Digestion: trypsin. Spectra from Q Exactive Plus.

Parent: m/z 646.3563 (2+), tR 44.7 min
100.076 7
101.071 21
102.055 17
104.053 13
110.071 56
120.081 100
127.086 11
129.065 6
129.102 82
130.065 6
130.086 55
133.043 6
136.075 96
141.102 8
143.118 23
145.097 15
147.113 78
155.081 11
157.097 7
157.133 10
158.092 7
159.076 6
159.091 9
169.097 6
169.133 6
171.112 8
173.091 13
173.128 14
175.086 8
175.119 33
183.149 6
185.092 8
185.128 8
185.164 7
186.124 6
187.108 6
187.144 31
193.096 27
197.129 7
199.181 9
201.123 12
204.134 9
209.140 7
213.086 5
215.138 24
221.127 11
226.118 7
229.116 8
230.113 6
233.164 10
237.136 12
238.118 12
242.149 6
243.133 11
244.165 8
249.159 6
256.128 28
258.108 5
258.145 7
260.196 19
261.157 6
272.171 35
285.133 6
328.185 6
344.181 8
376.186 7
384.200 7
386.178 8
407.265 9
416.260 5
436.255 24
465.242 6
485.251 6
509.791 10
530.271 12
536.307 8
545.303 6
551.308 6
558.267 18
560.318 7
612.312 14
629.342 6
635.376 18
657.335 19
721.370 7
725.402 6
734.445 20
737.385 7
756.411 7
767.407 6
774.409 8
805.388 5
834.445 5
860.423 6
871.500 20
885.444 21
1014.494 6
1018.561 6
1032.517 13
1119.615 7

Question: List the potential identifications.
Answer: ATTFHVVEFIK - near certain

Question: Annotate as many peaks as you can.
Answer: {"102.055": "Imm-E", "110.071": "Imm-H", "120.081": "Imm-F", "129.102": "y1-H2O", "130.086": "y1-NH3", "145.097": "a2", "147.113": "y1", "155.081": "b2-H2O", "173.091": "b2", "201.123": "int(VE-CO)", "209.140": "int(HV-CO)", "229.116": "int(VE)", "233.164": "int(FI-CO)", "237.136": "int(HV)", "256.128": "b3-H2O", "260.196": "y2", "261.157": "int(FI)", "285.133": "int(FH)", "328.185": "int(VVE)", "376.186": "int(VEF)", "384.200": "int(FHV)", "407.265": "y3", "436.255": "y7++", "465.242": "int(HVVE)", "485.251": "int(TFHV)", "509.791": "y8++", "530.271": "a5", "536.307": "y4", "551.308": "y9-H2O++", "558.267": "b5", "560.318": "y9++", "629.342": "a6", "635.376": "y5", "657.335": "b6", "734.445": "y6", "756.411": "b7", "871.500": "y7", "885.444": "b8", "1014.494": "b9-H2O", "1018.561": "y8", "1032.517": "b9", "1119.615": "y9"}

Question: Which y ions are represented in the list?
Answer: y1, y2, y3, y4, y5, y6, y7, y8 and y9.

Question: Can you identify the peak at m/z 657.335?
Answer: The peak at m/z 657.335 is assigned to b6, which represents the first 6 residues (ATTFHV), charge 1+.

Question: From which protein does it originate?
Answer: Uncharacterized protein (PHATRDRAFT_48315, B7G6Q2), residues 686 to 696.

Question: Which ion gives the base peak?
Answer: The ion Imm-F accounts for m/z 120.081: the immonium ion of phenylalanine.